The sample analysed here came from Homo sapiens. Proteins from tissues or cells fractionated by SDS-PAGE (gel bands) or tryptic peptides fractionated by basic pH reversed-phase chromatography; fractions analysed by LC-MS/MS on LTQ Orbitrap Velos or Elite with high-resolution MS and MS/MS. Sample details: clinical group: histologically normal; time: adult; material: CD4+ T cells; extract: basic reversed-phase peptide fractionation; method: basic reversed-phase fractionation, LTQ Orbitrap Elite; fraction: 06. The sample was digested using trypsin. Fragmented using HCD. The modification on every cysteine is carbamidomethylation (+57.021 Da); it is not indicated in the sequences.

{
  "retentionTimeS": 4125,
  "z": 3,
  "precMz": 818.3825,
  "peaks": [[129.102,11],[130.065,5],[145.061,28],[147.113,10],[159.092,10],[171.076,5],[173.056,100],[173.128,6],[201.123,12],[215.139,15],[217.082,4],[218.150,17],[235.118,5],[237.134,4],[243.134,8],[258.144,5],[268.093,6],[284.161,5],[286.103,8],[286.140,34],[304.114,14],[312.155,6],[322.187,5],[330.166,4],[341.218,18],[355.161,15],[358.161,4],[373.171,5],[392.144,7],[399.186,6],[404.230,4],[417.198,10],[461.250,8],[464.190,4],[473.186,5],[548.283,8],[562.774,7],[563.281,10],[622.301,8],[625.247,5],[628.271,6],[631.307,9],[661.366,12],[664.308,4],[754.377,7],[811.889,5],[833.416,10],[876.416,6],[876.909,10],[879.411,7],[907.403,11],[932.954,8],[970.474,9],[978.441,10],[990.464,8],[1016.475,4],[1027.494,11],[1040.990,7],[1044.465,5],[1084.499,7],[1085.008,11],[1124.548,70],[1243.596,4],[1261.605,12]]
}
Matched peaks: {"y1": 147.11, "y2": 218.15, "y3": 404.23, "y4": 461.25, "y5": 548.28, "y6": 661.37, "y8": 833.42, "y9": 970.47, "y10": 1027.49, "y11": 1124.55, "y11 2+": 562.77, "y12": 1261.61, "y12 2+": 631.31, "y14 2+": 754.38, "y15 2+": 811.89, "y16 2+": 876.42, "y17 2+": 932.95, "y18 2+": 990.46, "y19 2+": 1040.99, "y20 2+": 1084.50, "b1": 173.06, "b2": 286.14, "b3": 373.17, "y1-H2O": 129.10, "y2-NH3": 201.12, "y12-H2O": 1243.60, "y12-H2O 2+": 622.30, "b3-H2O": 355.16, "a1": 145.06, "a2": 258.14, "IE-CO internal": 215.14, "TD internal": 217.08, "HP internal": 235.12, "VH internal": 237.13, "IE internal": 243.13, "STD-H2O internal": 286.10, "STD internal": 304.11, "TDI-H2O internal": 312.16, "TDI internal": 330.17, "DIE internal": 358.16, "EDF internal": 392.14, "LSTD internal": 417.20, "PGHGD internal": 464.19, "DIED internal": 473.19, "W immonium": 159.09, "y11 2+ M+1": 563.28, "y20 2+ M+1": 1085.01}
Rank 1: [Carbamyl]-ELSTDIEDFVHPGHGDLSGWAK
Match confidence: high
Modifications: carbamylation on the N-terminus; Chemical formula: C108H157N29O37; Mass error: -1.6 ppm; From protein: Uracil-DNA glycosylase (UNG, P13051); Organism: Homo sapiens; Measured neutral mass: 2452.126 Da; Order not fixed by the main ion series: F9-V10, G15-D16